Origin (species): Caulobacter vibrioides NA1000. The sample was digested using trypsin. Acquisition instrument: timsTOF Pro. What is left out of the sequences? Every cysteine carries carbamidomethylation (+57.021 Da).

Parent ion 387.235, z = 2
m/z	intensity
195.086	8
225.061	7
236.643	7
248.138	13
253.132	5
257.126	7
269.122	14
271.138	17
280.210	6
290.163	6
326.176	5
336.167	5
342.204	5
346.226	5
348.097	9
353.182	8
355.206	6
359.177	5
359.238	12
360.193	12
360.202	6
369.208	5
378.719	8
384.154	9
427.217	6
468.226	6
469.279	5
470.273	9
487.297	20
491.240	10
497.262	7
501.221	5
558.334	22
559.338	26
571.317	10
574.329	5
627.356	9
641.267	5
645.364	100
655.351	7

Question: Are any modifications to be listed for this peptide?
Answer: None.

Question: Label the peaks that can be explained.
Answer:
m/z 359.238: y_3
m/z 487.297: y_4
m/z 558.334: y_5
m/z 645.364: y_6
m/z 470.273: y_4-NH3
m/z 627.356: y_6-H2O
m/z 378.719: precursor-NH3++
m/z 271.138: int. AQA

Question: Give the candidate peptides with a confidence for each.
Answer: {"KSAQALR": "very high"}

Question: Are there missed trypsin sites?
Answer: 1, after K1.

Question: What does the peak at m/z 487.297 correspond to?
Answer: Ion: y_4. m/z: 487.297. Corresponds to the last 4 residues (QALR), charge 1+.

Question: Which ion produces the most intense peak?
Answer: That's y_6 at m/z 645.364, in other words the last 6 residues (SAQALR), charge 1+.